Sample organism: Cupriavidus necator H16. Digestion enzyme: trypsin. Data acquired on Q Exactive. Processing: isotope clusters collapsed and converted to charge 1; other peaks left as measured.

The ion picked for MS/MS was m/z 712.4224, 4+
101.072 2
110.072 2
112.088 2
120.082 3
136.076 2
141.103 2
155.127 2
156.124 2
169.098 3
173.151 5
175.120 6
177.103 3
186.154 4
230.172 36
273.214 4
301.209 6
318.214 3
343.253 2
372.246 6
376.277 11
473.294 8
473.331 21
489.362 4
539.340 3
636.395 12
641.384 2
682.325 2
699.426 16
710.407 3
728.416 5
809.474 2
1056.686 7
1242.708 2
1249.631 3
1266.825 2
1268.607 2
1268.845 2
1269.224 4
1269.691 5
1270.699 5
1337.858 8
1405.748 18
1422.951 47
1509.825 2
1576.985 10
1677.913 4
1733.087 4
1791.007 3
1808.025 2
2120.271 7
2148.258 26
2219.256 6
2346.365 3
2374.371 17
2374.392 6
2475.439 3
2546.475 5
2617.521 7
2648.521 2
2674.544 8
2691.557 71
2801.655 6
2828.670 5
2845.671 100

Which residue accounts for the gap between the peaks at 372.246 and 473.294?
The step is 101.048; threonine (T) has residue mass 101.048 and matches it.

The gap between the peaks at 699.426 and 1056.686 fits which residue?
Spacing 357.260 -> lysine (K) with a TMT 6/10/11-plex tag, residue mass 357.258.

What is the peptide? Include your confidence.
(tmt)-AATPASVASERPAAPAIK(tmt)PEPK(tmt)
Confidence: 99%

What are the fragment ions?
376.28 (y1), 473.33 (y2), 699.43 (y4), 1056.69 (y5), 1337.86 (y8), 1576.99 (y11), 1733.09 (y12), 2374.39 (y19), 2475.44 (y20), 2546.48 (y21), 301.21 (b1), 372.25 (b2), 473.29 (b3), 641.38 (b5), 728.42 (b6), 1270.70 (b11), 1509.83 (b14), 1677.91 (b16), 1791.01 (b17), 2148.26 (b18), 2374.37 (b20), 710.41 (b6-H2O), 809.47 (b7-H2O), 273.21 (a1), 1242.71 (a11), 2120.27 (a18), 2346.37 (a20), 112.09 (imm. R-NH3), 230.17 (cleaved tag)

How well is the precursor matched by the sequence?
A theoretical m/z of 712.4231 puts the error at -1.0 ppm.

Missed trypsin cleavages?
It has none.

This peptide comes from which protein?
RNA polymerase sigma factor RpoD (rpoD, A0AAE5ZF55), residues 136 to 157; it is shared, with other genes numbering 1.